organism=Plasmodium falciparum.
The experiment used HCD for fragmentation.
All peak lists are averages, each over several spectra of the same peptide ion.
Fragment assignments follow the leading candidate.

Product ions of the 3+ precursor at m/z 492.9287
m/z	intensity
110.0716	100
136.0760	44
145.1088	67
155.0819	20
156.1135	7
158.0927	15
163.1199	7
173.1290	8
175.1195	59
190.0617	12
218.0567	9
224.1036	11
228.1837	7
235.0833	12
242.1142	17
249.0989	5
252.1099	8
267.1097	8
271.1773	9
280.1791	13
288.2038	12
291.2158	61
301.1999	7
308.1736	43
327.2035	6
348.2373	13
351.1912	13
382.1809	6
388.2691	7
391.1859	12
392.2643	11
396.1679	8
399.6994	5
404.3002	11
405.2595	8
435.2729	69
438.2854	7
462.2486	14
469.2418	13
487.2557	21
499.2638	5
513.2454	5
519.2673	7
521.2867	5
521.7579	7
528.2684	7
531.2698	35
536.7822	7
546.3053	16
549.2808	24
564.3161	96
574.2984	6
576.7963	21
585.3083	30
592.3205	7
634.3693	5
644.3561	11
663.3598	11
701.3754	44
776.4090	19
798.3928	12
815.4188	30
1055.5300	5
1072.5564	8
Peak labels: immonium H (110.0716), immonium Y (136.0760), cleaved tag (145.1088), PG internal (155.0819), y1-NH3 (158.0927), y1 (175.1195), PGS-H2O internal (224.1036), PGS internal (242.1142), HE-H2O internal (249.0989), NH internal (252.1099), HE internal (267.1097), y2-NH3 (271.1773), a1 (280.1791), y2 (288.2038), b1 (308.1736), y5 2+ (351.1912), y6-NH3 2+ (399.6994), y3 (435.2729), b3 (462.2486), PGSIN internal (469.2418), p-NH3 3+ (487.2557), y8-H2O 2+ (499.2638), b8-NH3 2+ (513.2454), a4 (521.2867), b8 2+ (521.7579), y9-NH3 2+ (528.2684), b4-H2O (531.2698), y9 2+ (536.7822), y4-H2O (546.3053), b4 (549.2808), y4 (564.3161), y10-NH3 2+ (576.7963), y10 2+ (585.3083), b5-H2O (644.3561), y5 (701.3754), b6 (776.4090), y6-NH3 (798.3928), y6 (815.4188), y9-NH3 (1055.5300), y9 (1072.5564)
Candidate peptides:
1) (itraq4)-YPGSINHEFLR, 0.99
Intensity explained: 79%
Bonds covered: 10 of 10